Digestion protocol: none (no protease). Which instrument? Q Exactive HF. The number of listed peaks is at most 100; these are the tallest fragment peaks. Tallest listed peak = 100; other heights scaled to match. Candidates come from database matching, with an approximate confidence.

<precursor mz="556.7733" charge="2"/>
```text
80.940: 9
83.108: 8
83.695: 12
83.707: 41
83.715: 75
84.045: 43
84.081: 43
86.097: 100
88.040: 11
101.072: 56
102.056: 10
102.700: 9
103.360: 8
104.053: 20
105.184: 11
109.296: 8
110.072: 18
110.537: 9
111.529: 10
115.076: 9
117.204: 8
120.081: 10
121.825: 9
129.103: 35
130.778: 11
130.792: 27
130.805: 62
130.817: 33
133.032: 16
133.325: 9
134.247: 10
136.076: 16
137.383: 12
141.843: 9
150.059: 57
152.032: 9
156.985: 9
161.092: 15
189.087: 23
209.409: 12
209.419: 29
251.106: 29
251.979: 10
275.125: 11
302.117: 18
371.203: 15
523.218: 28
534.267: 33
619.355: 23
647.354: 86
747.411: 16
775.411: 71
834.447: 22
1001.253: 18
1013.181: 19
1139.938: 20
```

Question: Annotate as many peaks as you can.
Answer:
* 84.045 = Q-NH3 immonium
* 86.097 = L/I immonium
* 88.040 = D immonium
* 101.072 = Q immonium
* 104.053 = M immonium
* 136.076 = Y immonium
* 150.059 = y1
* 251.106 = y2
* 371.203 = b3
* 534.267 = b4
* 619.355 = a5
* 647.354 = b5
* 747.411 = a6
* 775.411 = b6

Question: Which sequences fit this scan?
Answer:
1. VRDYIQSTM: firm, 99%

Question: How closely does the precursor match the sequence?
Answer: theoretical_mz=556.7739; error=-1.0 ppm.

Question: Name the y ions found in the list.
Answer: y1 and y2.

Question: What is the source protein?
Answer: EKC/KEOPS complex subunit TP53RK (TP53RK, Q96S44), residues 122 to 130.